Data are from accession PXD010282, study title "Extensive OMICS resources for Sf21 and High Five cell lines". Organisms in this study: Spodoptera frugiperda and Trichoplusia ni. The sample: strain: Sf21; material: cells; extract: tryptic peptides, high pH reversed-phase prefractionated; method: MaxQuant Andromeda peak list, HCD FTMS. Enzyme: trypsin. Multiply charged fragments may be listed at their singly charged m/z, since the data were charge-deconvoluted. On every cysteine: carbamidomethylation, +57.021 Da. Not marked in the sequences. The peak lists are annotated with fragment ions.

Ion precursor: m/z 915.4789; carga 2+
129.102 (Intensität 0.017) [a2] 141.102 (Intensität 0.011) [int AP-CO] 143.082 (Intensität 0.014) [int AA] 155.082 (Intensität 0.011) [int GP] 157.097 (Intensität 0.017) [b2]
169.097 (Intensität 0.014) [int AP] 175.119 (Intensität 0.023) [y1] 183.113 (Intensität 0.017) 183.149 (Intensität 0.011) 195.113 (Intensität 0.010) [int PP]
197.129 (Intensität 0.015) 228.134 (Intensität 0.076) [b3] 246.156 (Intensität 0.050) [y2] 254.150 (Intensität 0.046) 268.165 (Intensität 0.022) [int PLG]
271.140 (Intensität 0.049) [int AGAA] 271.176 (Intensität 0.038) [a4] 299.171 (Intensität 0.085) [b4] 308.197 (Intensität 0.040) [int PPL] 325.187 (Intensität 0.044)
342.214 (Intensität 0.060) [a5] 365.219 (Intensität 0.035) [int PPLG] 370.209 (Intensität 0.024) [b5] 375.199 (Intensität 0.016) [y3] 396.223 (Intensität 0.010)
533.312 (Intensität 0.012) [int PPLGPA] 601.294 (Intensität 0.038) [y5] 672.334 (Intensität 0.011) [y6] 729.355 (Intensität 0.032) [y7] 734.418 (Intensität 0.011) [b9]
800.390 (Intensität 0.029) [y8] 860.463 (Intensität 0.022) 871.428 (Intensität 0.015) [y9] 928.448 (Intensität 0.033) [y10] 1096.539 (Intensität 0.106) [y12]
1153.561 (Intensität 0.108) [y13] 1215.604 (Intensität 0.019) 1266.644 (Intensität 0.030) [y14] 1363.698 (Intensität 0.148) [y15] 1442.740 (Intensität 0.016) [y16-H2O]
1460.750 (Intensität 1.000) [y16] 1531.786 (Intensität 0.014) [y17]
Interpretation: GVAAAPPLGPAGAAGAPEEAR (confidence 99%)
Calculated mass: 1828.9432 Da | Intensity explained: 92% | Bonds covered: 17 of 20 | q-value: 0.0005 | Precursor neutral mass: 1828.943 Da